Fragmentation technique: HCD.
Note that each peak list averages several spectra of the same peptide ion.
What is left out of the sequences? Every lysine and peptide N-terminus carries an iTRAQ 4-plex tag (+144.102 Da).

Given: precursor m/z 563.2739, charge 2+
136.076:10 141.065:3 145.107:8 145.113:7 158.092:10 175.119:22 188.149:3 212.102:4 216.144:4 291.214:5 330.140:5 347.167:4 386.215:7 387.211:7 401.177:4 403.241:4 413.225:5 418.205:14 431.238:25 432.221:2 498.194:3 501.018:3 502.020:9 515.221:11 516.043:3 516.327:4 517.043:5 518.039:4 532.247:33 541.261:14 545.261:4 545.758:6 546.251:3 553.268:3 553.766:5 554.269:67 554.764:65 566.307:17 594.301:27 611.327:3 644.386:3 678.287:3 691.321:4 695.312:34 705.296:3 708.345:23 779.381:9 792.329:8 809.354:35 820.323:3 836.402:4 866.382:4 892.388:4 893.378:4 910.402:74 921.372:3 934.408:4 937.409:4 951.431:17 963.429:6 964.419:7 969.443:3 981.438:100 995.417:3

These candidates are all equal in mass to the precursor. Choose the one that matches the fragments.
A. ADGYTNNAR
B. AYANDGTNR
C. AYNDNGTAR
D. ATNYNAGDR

ATNYNAGDR, labeled D.

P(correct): 0.99
What each peak is: 175.119 y1, 347.167 y3, 418.205 y4, 532.247 y5, 695.312 y6, 809.354 y7, 910.402 y8, 216.144 b1, 431.238 b3, 594.301 b4, 708.345 b5, 779.381 b6, 836.402 b7, 951.431 b8, 158.092 y1-17, 330.140 y3-17, 401.177 y4-17, 515.221 y5-17, 678.287 y6-17, 792.329 y7-17, 892.388 y8-18, 893.378 y8-17, 413.225 b3-18, 691.321 b5-17, 934.408 b8-17, 403.241 a3, 566.307 a4, 554.269 precursor-18(2+), 554.764 precursor-17(2+), 136.076 immonium Y, 145.107 tag ion